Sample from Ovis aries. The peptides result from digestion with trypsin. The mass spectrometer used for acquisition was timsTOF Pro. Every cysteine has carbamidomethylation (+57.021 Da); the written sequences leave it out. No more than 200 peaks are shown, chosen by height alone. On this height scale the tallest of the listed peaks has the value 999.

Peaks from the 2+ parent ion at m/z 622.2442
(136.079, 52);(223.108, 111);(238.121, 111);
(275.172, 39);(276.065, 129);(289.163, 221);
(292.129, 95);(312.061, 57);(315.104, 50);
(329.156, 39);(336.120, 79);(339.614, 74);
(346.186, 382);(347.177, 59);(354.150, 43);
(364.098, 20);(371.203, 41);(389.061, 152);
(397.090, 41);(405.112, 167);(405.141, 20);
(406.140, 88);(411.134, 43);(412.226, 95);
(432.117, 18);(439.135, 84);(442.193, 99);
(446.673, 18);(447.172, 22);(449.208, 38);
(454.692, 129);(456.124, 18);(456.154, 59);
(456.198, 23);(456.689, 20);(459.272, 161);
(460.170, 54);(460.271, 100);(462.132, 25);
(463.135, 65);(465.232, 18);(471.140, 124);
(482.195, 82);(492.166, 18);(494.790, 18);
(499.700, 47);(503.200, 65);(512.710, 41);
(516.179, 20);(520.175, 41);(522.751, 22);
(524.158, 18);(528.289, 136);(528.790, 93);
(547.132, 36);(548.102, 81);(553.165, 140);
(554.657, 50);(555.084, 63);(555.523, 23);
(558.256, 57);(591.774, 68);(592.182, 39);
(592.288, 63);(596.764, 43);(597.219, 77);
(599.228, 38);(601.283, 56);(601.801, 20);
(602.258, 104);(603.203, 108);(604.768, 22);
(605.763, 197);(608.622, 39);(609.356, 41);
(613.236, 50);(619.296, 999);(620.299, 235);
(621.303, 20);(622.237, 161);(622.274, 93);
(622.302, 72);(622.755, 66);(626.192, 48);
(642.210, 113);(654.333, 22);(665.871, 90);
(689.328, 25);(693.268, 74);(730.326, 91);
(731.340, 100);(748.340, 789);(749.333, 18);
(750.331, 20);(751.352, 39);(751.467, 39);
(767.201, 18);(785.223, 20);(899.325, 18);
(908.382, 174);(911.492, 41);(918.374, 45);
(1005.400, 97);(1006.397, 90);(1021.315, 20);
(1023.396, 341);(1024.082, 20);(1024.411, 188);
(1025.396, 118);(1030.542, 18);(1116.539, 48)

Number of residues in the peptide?
Residues: 11.

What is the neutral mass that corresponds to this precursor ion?
That works out to 1242.474 Da: (m/z − 1.00728) × 2.

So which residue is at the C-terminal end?
Arginine (R)

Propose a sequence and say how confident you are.
GYDCECLGGGR [confident]

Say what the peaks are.
276.065: internal DC
289.163: y3
329.156: y4-NH3
336.120: b3
346.186: y4
405.112: internal DCE
454.692: y8^2+
459.272: y5
503.200: y9-H2O^2+
613.236: parent-H2O^2+
619.296: y6
620.299: y6 M+1
621.303: y6 M+2
730.326: y7-H2O
748.340: y7
767.201: b6-H2O
785.223: b6
908.382: y8
1005.400: y9-H2O
1006.397: y9-H2O M+1
1023.396: y9

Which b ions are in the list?
b3 and b6.

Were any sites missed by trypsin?
The peptide contains none.